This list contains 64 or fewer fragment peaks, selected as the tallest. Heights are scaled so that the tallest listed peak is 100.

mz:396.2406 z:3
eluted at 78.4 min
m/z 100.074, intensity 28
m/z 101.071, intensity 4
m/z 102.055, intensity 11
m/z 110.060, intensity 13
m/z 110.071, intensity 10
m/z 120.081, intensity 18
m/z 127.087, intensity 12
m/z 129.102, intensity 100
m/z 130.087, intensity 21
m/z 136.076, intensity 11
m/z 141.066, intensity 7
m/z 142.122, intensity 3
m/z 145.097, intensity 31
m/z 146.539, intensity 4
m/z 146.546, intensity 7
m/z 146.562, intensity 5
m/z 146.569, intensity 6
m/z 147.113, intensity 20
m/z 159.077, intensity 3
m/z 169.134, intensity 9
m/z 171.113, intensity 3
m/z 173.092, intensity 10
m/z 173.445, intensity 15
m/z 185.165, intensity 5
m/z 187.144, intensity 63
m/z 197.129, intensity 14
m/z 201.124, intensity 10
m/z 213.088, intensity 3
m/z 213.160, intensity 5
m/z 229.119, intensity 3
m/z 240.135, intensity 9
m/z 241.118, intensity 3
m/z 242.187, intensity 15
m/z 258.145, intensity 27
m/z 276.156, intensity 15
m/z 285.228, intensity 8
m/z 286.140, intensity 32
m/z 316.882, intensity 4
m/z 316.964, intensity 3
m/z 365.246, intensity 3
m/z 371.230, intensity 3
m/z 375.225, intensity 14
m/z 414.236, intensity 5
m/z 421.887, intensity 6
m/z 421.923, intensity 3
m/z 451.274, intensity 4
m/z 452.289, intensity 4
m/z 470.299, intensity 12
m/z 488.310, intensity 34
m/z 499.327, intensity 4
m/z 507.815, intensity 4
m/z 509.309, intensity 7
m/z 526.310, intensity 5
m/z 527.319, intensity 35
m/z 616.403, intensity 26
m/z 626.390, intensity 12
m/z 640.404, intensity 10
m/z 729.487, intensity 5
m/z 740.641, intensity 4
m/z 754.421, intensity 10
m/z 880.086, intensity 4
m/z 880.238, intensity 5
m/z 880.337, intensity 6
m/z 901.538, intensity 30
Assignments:
147.11	y1 +K
276.16	y2 +E
375.23	y3 +V
488.31	y4 +L
616.40	y5 +K
729.49	y6 +L
365.25	y6++
901.54	y8 +GD
451.27	y8++
507.82	y9++ +L
173.09	b2 +AT
129.10	y1-H2O
130.09	y1-NH3
258.15	y2-H2O
470.30	y4-H2O
145.10	a2
286.14	int. LGD
414.24	int. GDLK
102.06	imm. E
ID: ATLGDLKLVEK
Assignment confidence: 99%
Modifications: none; Formula: C53H95N13O17; Calculated mass: 1185.6969 Da; Error: +2.6 ppm; Bonds covered: 8 of 10; From protein: Coatomer subunit beta (COPB1, P53618); Position in protein: 761-771; Protein's organism: Homo sapiens; Stretches of unproven order: A1-T2, G4-D5

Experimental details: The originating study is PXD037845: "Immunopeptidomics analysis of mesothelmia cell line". The sample was sourced from Homo sapiens. HLA class I immunopeptidome of a patient-derived epithelioid mesothelioma cell line, explored to find candidate tumor antigens (cancer testis antigens, endogenous retrovirus-derived and modified peptides) for vaccines. HLA-I peptides were immunoprecipitated from one cell line and fractionated into 10 pooled RP-HPLC fractions, each analysed by LC-MS/MS. No protease was used to prepare these peptides. For these measurements the instrument was Orbitrap Fusion.